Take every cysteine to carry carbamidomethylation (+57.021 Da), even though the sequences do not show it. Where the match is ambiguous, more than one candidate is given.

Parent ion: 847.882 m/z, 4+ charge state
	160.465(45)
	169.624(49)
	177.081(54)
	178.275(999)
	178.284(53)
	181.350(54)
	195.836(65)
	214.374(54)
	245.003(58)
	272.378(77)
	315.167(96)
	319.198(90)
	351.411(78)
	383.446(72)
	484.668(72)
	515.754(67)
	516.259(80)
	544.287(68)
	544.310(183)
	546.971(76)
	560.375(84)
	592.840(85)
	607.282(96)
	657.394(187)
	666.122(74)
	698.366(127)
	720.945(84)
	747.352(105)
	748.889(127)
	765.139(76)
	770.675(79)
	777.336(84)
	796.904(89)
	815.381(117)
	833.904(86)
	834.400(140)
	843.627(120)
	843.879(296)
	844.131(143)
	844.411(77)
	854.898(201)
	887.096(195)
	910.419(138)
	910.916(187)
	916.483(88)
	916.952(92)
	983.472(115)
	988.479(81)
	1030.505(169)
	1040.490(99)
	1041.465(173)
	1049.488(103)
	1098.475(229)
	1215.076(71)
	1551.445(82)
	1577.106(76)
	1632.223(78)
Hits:
- TKSQVIEEDYDDEQNTS[Phospho]AQHVESDKITAK (tentative, 45%)
- TKSQVIEEDYDDEQNTSAQHVES[Phospho]DKITAK (tentative, 40%)
Protein: Cohesin subunit SCC3 (IRR1, P40541)
Position in protein: 12-40
Observed mass: 3387.499 Da
Peak identities, assuming the first: {"315.167": "int(SQV)", "319.198": "y3", "515.754": "b9^2", "516.259": "b9^2 isotope", "544.310": "b5", "560.375": "y5", "657.394": "b6", "698.366": "y13-H3PO4^2", "747.352": "y13^2", "748.889": "y14-H3PO4^2", "843.627": "prec-NH3^4", "843.879": "prec-NH3^4 isotope", "844.131": "prec-NH3^4 2nd isotope", "854.898": "y15^2", "910.419": "y16-NH3^2", "910.916": "y16-NH3^2 isotope", "1030.505": "b9", "1049.488": "y19-H3PO4^2", "1098.475": "y19^2"}

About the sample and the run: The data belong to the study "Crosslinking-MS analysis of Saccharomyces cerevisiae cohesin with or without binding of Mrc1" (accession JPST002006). organism=Saccharomyces cerevisiae. Experimental condition: material: purified proteins (cohesin, Tof1-Csm3, Chl1); treatment: with Mrc1; extract: size exclusion chromatography crosslink enrichment; fraction: SEC fraction 7. Cleavage enzyme: trypsin. Which instrument? Orbitrap Fusion Lumos.